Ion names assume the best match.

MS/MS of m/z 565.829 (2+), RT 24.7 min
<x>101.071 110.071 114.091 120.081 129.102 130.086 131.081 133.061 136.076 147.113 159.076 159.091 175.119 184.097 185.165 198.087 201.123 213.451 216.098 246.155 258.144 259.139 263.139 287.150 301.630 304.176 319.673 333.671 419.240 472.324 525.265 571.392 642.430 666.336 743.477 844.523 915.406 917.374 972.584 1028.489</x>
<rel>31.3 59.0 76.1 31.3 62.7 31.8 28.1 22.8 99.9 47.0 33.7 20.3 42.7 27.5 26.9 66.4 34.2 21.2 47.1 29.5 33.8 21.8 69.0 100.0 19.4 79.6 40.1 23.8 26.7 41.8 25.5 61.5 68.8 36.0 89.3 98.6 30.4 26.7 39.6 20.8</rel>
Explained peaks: {"y1": 175.119, "y2": 246.155, "y4": 472.324, "y5": 571.392, "y6": 642.430, "y7": 743.477, "y8": 844.523, "y10": 972.584, "b2": 159.076, "b3": 216.098, "b3-H2O": 198.087, "a2": 131.081}
ID: ASGATTAVLIAR (very high, 99%)
PTMs: none; Calculated monoisotopic mass: 1129.6455 Da; Bond coverage: 9 of 11; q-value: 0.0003; Order not fixed by the main ion series: A1-S2

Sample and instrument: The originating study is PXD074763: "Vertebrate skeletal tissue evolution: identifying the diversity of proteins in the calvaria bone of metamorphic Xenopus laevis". Organism of origin: Xenopus laevis. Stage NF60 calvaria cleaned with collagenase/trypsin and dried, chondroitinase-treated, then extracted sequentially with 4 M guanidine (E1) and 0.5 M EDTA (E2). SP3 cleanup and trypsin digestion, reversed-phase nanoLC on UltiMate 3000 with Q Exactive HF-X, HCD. Experimental condition: material: calvaria bone (frontoparietal); time: stage NF60 (metamorphic tadpole). Proteins were cut into peptides with trypsin. Recorded with HCD fragmentation (instrument: Q Exactive HF-X).